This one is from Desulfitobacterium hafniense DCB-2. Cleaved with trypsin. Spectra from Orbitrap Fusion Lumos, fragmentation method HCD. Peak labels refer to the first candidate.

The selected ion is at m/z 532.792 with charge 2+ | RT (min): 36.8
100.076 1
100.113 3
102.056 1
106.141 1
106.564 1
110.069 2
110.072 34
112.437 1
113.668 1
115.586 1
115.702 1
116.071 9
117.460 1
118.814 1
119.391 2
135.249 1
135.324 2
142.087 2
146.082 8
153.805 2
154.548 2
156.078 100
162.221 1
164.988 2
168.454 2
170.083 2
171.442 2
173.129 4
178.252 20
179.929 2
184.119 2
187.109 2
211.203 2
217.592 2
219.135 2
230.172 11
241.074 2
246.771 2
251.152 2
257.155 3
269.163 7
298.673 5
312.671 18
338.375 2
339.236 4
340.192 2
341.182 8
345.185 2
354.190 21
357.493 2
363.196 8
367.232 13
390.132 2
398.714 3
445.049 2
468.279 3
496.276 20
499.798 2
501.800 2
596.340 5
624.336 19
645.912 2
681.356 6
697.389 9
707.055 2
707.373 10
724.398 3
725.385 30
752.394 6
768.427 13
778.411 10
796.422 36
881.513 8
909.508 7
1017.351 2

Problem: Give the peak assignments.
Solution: imm. E (102.056), imm. H (110.072), y1 (156.078), intact tag (230.172), y2-H2O (251.152), y2 (269.163), a1 (339.236), b4-H2O(2+) (354.190), b4(2+) (363.196), b1 (367.232), b5(2+) (398.714), a2 (468.279), b2 (496.276), a3 (596.340), b3 (624.336), a4 (697.389), b4-H2O (707.373), b4 (725.385), a5 (768.427), b5-H2O (778.411), b5 (796.422), a6 (881.513), b6 (909.508)

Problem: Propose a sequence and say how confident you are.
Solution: (+229.16)-HEQTAIH, probability 0.98

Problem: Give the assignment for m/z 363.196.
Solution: That peak, m/z 363.196, is b4(2+): the first 4 residues (HEQT), charge 2+.

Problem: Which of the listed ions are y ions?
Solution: y1 and y2.